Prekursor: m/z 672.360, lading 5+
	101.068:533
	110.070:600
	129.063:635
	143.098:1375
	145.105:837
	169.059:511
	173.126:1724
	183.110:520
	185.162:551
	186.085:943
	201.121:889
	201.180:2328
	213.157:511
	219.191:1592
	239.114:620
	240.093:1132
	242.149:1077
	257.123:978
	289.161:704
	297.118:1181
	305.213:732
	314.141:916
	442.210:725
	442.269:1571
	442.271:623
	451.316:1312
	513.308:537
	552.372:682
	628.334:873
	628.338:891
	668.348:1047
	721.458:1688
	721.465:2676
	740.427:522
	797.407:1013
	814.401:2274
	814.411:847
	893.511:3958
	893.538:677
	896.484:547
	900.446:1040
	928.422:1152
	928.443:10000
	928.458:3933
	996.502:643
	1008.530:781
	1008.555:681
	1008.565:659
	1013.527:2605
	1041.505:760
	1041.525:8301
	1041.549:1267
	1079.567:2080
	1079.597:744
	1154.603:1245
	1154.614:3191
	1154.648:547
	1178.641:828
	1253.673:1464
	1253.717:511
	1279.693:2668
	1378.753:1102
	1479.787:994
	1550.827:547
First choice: [+304.2054]-HADADNILVIQQGQATVTVAN[+0.9840]GN[+0.9840]NRK[+304.2054] [secure]
Modifications: an iTRAQ 8-plex tag on the N-terminus, deamidation on N21, deamidation on N23 and an iTRAQ 8-plex tag on K26
Calculated monoisotopic mass: 3356.7898 Da
Share of listed intensity explained: 58%
Measured neutral mass: 3356.764 Da
Order taken from the database: A4-D5, I10-Q14, G22-N23, N24-R25
Annotation:
	101.068:533 <unassigned>
	110.070:600 <imm H>
	129.063:635 <unassigned>
	143.098:1375 <unassigned>
	145.105:837 <unassigned>
	169.059:511 <unassigned>
	173.126:1724 <unassigned>
	183.110:520 <unassigned>
	185.162:551 <int. LV-CO>
	186.085:943 <unassigned>
	201.121:889 <int. TV>
	201.180:2328 <unassigned>
	213.157:511 <int. LV>
	219.191:1592 <unassigned>
	239.114:620 <unassigned>
	240.093:1132 <unassigned>
	242.149:1077 <int. IQ>
	257.123:978 <int. QQ>
	289.161:704 <unassigned>
	297.118:1181 <unassigned>
	305.213:732 <intact tag>
	314.141:916 <unassigned>
	442.210:725 <unassigned>
	442.269:1571 <unassigned>
	442.271:623 <b1>
	451.316:1312 <y1>
	513.308:537 <b2>
	552.372:682 <unassigned>
	628.334:873 <b3>
	628.338:891 <unassigned>
	668.348:1047 <unassigned>
	721.458:1688 <unassigned>
	721.465:2676 <y3>
	740.427:522 <unassigned>
	797.407:1013 <unassigned>
	814.401:2274 <b5>
	814.411:847 <unassigned>
	893.511:3958 <y5>
	893.538:677 <unassigned>
	896.484:547 <unassigned>
	900.446:1040 <a6>
	928.422:1152 <unassigned>
	928.443:10000 <b6>
	928.458:3933 <unassigned>
	996.502:643 <unassigned>
	1008.530:781 <y6>
	1008.555:681 <unassigned>
	1008.565:659 <unassigned>
	1013.527:2605 <a7>
	1041.505:760 <unassigned>
	1041.525:8301 <b7>
	1041.549:1267 <unassigned>
	1079.567:2080 <y7>
	1079.597:744 <unassigned>
	1154.603:1245 <unassigned>
	1154.614:3191 <b8>
	1154.648:547 <unassigned>
	1178.641:828 <y8>
	1253.673:1464 <b9>
	1253.717:511 <unassigned>
	1279.693:2668 <y9>
	1378.753:1102 <y10>
	1479.787:994 <y11>
	1550.827:547 <y12>

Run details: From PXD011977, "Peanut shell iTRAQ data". Sampled organism(s): Arachis hypogaea. The sample: run type: fraction series; material: shell; extract: high-pH reversed-phase peptide fraction; itraq channels: mixed treatment conditions. The protease here was trypsin. Spectra from TripleTOF 5600.